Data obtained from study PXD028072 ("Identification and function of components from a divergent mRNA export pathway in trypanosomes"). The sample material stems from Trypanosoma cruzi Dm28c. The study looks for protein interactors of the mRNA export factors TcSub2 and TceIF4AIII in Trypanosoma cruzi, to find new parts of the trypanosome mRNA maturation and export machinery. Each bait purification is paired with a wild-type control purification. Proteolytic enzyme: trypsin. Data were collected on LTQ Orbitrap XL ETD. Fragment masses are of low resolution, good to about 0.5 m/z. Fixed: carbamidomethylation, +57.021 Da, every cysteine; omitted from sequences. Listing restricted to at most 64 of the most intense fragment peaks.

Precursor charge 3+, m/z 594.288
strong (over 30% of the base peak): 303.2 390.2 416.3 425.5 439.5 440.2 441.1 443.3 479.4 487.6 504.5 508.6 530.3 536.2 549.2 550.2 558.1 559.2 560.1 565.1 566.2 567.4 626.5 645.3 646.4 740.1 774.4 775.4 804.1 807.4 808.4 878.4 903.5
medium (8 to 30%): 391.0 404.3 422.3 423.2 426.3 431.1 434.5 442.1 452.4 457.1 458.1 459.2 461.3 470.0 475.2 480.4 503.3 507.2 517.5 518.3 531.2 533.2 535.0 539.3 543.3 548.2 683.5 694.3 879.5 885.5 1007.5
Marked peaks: 303.2 (y2+) | 404.3 (b8++) | 416.3 (y3+) | 452.4 (y7++) | 504.5 (b10++) | 530.3 (y4+) | 626.5 (b12++) | 645.3 (y5+) | 646.4 (y5+ isotope) | 683.5 (b13++) | 694.3 (b7+) | 740.1 (b14++) | 774.4 (y6+) | 775.4 (y6+ isotope) | 804.1 (b15++) | 807.4 (b8+) | 878.4 (b9+) | 879.5 (b9+ isotope) | 903.5 (y7+) | 1007.5 (b10+)
Top hit: AGIGHEELAEEDNLQR
How sure: secure
PTMs: none | Molecular formula: C73H117N23O29 | Calculated mass: 1779.8388 Da | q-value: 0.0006 | Protein: Uncharacterized protein (TCDM_04545, V5B0R0) | Residues: 265-280 | Residues the ladder does not order: A1-E7